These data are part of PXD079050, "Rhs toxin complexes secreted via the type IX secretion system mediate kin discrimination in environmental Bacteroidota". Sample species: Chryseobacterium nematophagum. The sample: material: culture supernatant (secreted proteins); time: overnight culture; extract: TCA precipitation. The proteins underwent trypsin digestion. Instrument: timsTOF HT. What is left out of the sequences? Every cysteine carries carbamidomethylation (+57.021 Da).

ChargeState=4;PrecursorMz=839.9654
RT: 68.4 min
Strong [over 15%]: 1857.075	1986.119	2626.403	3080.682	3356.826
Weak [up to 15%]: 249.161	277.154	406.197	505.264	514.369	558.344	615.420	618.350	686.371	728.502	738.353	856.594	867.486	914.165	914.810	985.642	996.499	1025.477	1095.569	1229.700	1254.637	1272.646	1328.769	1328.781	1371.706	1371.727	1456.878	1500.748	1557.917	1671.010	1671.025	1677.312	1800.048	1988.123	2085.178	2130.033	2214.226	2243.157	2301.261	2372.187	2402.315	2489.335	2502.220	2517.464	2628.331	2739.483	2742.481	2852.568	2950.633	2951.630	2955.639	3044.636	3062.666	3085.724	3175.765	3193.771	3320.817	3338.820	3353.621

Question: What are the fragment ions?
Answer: 514.369: y(4) | 615.420: y(5) +T | 728.502: y(6) +I | 856.594: y(7) +K | 985.642: y(8) +E | 1229.700: y(10) +DE | 1328.781: y(11) +V | 1456.878: y(12) +K | 1557.917: y(13) +T | 1671.010: y(14) +L | 1800.048: y(15) +E | 1857.075: y(16) +G | 1986.119: y(17) +E | 2085.178: y(18) +V | 2214.226: y(19) +E | 2301.261: y(20) +S | 2402.315: y(21) +T | 2489.335: y(22) +S | 2626.403: y(23) +H | 2739.483: y(24) +L | 2852.568: y(25) +L | 2951.630: y(26) +V | 3080.682: y(27) +E | 3193.771: y(28) +I | 277.154: b(2) +YI | 406.197: b(3) +E | 505.264: b(4) +V | 618.350: b(5) +L | 1272.646: b(11) | 1371.706: b(12) +V | 686.371: b(12)²⁺ | 1500.748: b(13) +E | 2243.157: b(20) | 2372.187: b(21) +E | 914.810: b(24)³⁺ +EKI | 3062.666: y(27)-H2O | 3175.765: y(28)-H2O | 1254.637: b(11)-H2O | 249.161: a(2) | 3356.826: precursor

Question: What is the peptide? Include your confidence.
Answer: YIEVLLHSTSEVEGELTKVDEEKITLLLR
Probability: 0.99
Other possibilities: n/a

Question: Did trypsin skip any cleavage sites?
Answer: 2; cleavage was missed after K18 and K23.

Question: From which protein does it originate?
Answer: Ribosome maturation factor RimP (rimP, A0A3M7LED1), residues 93 to 121.

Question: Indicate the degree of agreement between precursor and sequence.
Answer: Against the calculated m/z of 839.9604, the error is +5.9 ppm.

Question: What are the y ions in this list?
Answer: y4, y5, y6, y7, y8, y10, y11, y12, y13, y14, y15, y16, y17, y18, y19, y20, y21, y22, y23, y24, y25, y26, y27 and y28.